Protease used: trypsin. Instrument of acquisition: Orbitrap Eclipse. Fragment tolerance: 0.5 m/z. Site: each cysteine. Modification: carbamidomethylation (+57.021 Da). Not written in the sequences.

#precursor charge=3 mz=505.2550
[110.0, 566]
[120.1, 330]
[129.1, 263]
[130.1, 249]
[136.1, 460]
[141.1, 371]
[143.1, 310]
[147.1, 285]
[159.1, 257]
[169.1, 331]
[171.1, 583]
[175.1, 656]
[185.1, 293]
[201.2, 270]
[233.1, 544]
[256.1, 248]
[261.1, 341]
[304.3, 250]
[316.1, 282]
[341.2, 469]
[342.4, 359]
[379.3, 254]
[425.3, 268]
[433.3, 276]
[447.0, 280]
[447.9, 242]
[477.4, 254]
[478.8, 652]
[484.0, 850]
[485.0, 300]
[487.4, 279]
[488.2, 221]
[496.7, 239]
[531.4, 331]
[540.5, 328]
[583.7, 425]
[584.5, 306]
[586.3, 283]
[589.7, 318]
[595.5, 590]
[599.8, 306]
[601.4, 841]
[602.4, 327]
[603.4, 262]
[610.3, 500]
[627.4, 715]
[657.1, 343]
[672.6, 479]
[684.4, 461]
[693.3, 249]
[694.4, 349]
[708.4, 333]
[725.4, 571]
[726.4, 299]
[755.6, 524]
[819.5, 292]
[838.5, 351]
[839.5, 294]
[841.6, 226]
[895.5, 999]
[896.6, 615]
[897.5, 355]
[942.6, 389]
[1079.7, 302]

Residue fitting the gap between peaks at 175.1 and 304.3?
Gap 129.2: glutamate (E), residue mass 129.0.

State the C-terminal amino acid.
Residue: arginine (R).

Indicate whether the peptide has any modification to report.
Yes - oxidation on M1 and oxidation on M8.

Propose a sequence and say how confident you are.
1. M(ox)LSPLHAM(ox)PSLER | 99%

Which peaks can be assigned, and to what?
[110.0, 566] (immonium H)
[120.1, 330] (a1)
[129.1, 263] (unassigned)
[130.1, 249] (unassigned)
[136.1, 460] (unassigned)
[141.1, 371] (unassigned)
[143.1, 310] (unassigned)
[147.1, 285] (unassigned)
[159.1, 257] (unassigned)
[169.1, 331] (unassigned)
[171.1, 583] (unassigned)
[175.1, 656] (y1)
[185.1, 293] (unassigned)
[201.2, 270] (unassigned)
[233.1, 544] (a2)
[256.1, 248] (unassigned)
[261.1, 341] (b2)
[304.3, 250] (y2)
[316.1, 282] (unassigned)
[341.2, 469] (unassigned)
[342.4, 359] (unassigned)
[379.3, 254] (unassigned)
[425.3, 268] (unassigned)
[433.3, 276] (unassigned)
[447.0, 280] (unassigned)
[447.9, 242] (unassigned)
[477.4, 254] (unassigned)
[478.8, 652] (y8(2+))
[484.0, 850] (unassigned)
[485.0, 300] (unassigned)
[487.4, 279] (unassigned)
[488.2, 221] (unassigned)
[496.7, 239] (b9-H2O(2+))
[531.4, 331] (unassigned)
[540.5, 328] (unassigned)
[583.7, 425] (y10(2+))
[584.5, 306] (unassigned)
[586.3, 283] (unassigned)
[589.7, 318] (unassigned)
[595.5, 590] (unassigned)
[599.8, 306] (unassigned)
[601.4, 841] (y5)
[602.4, 327] (y5 13C)
[603.4, 262] (unassigned)
[610.3, 500] (unassigned)
[627.4, 715] (y11(2+))
[657.1, 343] (unassigned)
[672.6, 479] (unassigned)
[684.4, 461] (unassigned)
[693.3, 249] (unassigned)
[694.4, 349] (unassigned)
[708.4, 333] (unassigned)
[725.4, 571] (unassigned)
[726.4, 299] (unassigned)
[755.6, 524] (unassigned)
[819.5, 292] (y7)
[838.5, 351] (unassigned)
[839.5, 294] (unassigned)
[841.6, 226] (unassigned)
[895.5, 999] (unassigned)
[896.6, 615] (unassigned)
[897.5, 355] (unassigned)
[942.6, 389] (unassigned)
[1079.7, 302] (unassigned)

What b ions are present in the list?
b2.

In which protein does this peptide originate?
Endoplasmic reticulum oxidoreductin, putative (TGME49_300380, S8G1J8), residues 499 to 511.